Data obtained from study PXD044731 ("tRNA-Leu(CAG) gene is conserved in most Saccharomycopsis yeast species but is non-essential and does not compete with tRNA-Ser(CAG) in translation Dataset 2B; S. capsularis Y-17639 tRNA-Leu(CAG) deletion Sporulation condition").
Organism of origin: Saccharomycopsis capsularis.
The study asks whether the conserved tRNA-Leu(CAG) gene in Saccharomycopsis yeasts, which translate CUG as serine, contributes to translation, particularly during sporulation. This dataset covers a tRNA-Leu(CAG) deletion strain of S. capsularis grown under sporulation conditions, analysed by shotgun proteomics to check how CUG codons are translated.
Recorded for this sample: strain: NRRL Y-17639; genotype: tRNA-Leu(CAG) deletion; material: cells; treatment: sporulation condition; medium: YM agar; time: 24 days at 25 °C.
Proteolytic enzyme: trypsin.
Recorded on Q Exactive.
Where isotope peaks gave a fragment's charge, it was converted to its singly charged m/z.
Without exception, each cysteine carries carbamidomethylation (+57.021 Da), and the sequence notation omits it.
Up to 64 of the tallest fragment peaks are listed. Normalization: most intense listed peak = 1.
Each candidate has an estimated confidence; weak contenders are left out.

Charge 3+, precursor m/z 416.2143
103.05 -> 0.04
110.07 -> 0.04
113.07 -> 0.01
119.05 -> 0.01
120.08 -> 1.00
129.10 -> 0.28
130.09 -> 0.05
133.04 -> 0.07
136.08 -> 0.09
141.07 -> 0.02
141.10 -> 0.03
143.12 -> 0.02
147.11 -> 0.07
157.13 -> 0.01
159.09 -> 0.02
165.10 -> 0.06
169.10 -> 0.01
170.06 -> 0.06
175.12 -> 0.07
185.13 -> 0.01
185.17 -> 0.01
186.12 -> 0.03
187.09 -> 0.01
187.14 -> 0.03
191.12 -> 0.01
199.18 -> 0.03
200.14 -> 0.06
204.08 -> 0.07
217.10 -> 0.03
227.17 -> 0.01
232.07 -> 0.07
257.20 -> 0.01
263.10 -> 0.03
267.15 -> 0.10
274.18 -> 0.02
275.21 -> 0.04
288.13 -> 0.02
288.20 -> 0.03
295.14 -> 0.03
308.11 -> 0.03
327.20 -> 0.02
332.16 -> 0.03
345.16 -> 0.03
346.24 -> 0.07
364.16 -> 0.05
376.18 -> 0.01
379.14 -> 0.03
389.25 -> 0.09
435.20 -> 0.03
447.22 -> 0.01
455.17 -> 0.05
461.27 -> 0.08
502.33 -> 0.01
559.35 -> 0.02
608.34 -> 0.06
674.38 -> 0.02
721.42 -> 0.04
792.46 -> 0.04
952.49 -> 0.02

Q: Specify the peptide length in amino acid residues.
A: 10 amino acid residues.

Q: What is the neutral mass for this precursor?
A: Neutral mass = 3 × (m/z − 1.00728) = 1245.621 Da.

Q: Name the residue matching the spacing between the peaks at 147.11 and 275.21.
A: That is a gap of 128.10, so it matches lysine (K) (residue mass 128.09).

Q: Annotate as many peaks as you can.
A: 120.08 (imm. F), 129.10 (y1-H2O), 130.09 (y1-NH3), 133.04 (imm. C(cam)), 147.11 (y1), 157.13 (AL-CO internal), 185.13 (AL internal), 200.14 (AK internal), 204.08 (CA-CO internal), 232.07 (CA internal), 257.20 (y2-H2O), 263.10 (FD internal), 267.15 (a2), 275.21 (y2), 295.14 (b2), 308.11 (FC internal), 345.16 (CAL internal), 346.24 (y3), 376.18 (LFD internal), 379.14 (FCA internal), 447.22 (ALFD internal), 455.17 (b3), 461.27 (y4), 608.34 (y5), 721.42 (y6), 792.46 (y7), 952.49 (y8)

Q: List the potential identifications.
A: FFCALFDAKK - very high, 99%

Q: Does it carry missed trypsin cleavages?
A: 1, after K9.